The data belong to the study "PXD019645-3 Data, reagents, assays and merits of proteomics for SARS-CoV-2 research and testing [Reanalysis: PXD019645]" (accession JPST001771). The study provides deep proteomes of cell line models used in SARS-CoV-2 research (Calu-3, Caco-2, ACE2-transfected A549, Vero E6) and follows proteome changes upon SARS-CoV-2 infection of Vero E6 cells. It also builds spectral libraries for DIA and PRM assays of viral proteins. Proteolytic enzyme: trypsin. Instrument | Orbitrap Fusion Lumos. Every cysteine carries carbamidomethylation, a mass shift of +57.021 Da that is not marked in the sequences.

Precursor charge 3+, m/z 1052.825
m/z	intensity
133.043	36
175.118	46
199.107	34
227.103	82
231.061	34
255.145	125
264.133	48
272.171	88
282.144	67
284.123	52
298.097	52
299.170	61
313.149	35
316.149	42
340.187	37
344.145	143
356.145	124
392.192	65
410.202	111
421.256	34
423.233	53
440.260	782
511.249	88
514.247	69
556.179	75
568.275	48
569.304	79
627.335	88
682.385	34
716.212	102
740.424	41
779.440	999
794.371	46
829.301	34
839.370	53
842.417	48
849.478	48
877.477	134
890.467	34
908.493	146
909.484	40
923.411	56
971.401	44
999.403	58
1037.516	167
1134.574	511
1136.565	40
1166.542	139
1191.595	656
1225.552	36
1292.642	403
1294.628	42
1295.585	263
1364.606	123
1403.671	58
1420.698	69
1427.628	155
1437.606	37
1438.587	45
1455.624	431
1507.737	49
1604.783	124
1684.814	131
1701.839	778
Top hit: DDLLGLLHCEECPPSQTGPEEPLEPAPR (confident, 99%)
Modified residues: only the fixed ones; Calculated mass: 3155.4540 Da; Backbone bonds with an ion: 23 of 27; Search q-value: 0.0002; Measured neutral mass: 3155.453 Da
Annotation: 175.118 is y1; 272.171 is y2; 440.260 is y4; 569.304 is y5; 682.385 is y6; 779.440 is y7; 908.493 is y8; 1134.574 is y10; 1191.595 is y11; 1292.642 is y12; 1420.698 is y13; 1507.737 is y14; 1604.783 is y15; 1701.839 is y16; 231.061 is b2; 344.145 is b3; 514.247 is b5; 627.335 is b6; 740.424 is b7; 877.477 is b8; 1037.516 is b9; 1166.542 is b10; 1295.585 is b11; 1455.624 is b12; 255.145 is y2-NH3; 423.233 is y4-NH3; 890.467 is y8-H2O; 1403.671 is y13-NH3; 1684.814 is y16-NH3; 842.417 is y16-H2O^2; 1437.606 is b12-H2O; 316.149 is a3; 849.478 is a8; 1427.628 is a12; 199.107 is internal PE-CO; 227.103 is internal PE; 264.133 is internal PPS-H2O; 282.144 is internal PPS; 284.123 is internal GPE; 298.097 is internal HC; 313.149 is internal PSQ; 340.187 is internal EPL; 356.145 is internal PEE; 410.202 is internal PPSQ; 421.256 is internal GLLH; 511.249 is internal PPSQT; 556.179 is internal HCEE; 568.275 is internal PPSQTG; 133.043 is Imm-C(cam)